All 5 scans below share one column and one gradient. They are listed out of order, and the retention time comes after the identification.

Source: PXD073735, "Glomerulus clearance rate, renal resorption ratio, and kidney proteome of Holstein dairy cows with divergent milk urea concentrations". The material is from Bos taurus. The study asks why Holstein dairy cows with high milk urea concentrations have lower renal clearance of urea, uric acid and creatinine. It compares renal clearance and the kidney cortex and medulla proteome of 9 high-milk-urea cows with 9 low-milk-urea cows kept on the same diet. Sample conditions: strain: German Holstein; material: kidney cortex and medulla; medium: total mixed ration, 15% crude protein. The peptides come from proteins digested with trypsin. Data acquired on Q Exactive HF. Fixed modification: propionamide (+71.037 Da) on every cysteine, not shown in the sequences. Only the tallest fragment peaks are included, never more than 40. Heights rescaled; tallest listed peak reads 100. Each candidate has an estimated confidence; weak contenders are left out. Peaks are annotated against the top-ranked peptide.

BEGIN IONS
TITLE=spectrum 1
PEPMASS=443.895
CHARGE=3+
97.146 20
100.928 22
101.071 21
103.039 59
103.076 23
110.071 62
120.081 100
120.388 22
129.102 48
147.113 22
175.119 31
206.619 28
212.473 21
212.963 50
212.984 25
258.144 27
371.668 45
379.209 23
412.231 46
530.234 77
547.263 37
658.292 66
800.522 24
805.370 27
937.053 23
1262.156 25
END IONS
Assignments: 147.113: y1 +K | 412.231: y3 +HQ | 206.619: y3²⁺ | 530.234: b4 | 658.292: b5 +Q | 805.370: b6 +F | 129.102: y1-H2O | 258.144: y2-NH3 | 379.209: internal-LHQ | 547.263: internal-RFDQ | 101.071: immonium Q | 110.071: immonium H | 120.081: immonium F
Interpretation: (-17.03)-QRFDQFLHQK
Probability correct: 99%
Also possible: none close
Retention time: 50.7 min

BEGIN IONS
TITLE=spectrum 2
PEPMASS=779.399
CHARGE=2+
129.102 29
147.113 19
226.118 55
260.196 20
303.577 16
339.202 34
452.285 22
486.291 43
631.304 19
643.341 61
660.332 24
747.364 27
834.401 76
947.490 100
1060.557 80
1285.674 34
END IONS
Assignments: 147.113: y1 +K | 260.196: y2 +I | 486.291: y4 +PE | 660.332: y5 +C | 747.364: y6 +S | 834.401: y7 +S | 947.490: y8 +L | 1060.557: y9 +I | 1285.674: y11 +PQ | 643.341: y11²⁺ | 129.102: y1-H2O | 226.118: internal-PQ | 339.202: internal-PQI | 452.285: internal-PQIL
Interpretation: ASNPQILSSCPEIK
Probability correct: 99%
Also possible: none close
Retention time: 43.2 min

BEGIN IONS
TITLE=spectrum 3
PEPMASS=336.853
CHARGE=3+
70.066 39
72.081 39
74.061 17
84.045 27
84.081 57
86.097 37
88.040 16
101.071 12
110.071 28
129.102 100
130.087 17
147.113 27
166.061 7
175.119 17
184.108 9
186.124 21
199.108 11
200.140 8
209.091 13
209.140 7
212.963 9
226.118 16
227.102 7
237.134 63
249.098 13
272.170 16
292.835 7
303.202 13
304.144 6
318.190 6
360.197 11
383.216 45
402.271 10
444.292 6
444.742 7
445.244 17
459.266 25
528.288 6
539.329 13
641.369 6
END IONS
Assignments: 147.113: y1 +K | 74.061: y1²⁺ | 303.202: y3 +GV | 402.271: y4 +V | 539.329: y5 +H | 383.216: y7²⁺ +PE | 304.144: b5²⁺ | 129.102: y1-H2O | 130.087: y1-NH3 | 226.118: b2-H2O | 227.102: b2-NH3 | 88.040: a1 | 70.066: immonium P | 72.081: immonium V | 84.045: immonium E-H2O | 84.081: immonium K-NH3 | 110.071: immonium H
Interpretation: DKPEHVGVK
Probability correct: 99%
Also possible: none close
Retention time: 8.9 min

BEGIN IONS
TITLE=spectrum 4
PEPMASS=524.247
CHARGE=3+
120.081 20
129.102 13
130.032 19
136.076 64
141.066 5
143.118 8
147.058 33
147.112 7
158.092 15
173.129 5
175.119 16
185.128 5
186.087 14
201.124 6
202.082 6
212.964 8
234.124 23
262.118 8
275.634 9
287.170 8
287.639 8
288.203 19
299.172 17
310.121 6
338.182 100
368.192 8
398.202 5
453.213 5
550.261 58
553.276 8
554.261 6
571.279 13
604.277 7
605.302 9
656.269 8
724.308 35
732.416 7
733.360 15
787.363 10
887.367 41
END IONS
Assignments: 175.119: y1 +R | 338.182: y2 +Y | 453.213: y3 +D | 550.261: y4 +P | 275.634: y4²⁺ | 724.308: y5 +C | 887.367: y6 +Y | 186.087: b2 +NA | 299.172: b3 +L | 571.279: b6 +ANS | 553.276: b6-H2O | 554.261: b6-NH3 | 158.092: a2 | 173.129: internal-SL-CO | 185.128: internal-AL | 201.124: internal-SL | 202.082: internal-NS | 136.076: immonium Y
Interpretation: NALANSLYCPDYR
Probability correct: 99%
Also possible: none close
Retention time: 49.5 min

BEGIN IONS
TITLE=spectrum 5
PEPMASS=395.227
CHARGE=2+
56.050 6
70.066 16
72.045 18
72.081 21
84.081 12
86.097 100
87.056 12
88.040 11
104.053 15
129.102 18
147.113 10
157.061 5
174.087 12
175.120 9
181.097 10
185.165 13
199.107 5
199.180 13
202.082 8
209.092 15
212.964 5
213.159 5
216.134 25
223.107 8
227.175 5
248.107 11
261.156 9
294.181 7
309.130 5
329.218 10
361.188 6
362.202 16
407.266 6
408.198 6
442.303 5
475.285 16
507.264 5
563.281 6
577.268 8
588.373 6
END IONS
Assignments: 147.113: y1 +K | 261.156: y2 +N | 362.202: y3 +T | 475.285: y4 +L | 588.373: y5 +L | 202.082: b2 +NS | 129.102: y1-H2O | 87.056: a1 | 174.087: a2 | 84.081: immonium K-NH3 | 86.097: immonium L/I
Interpretation: NSLLTNK
Probability correct: 98%
Also possible: none close
Retention time: 18.3 min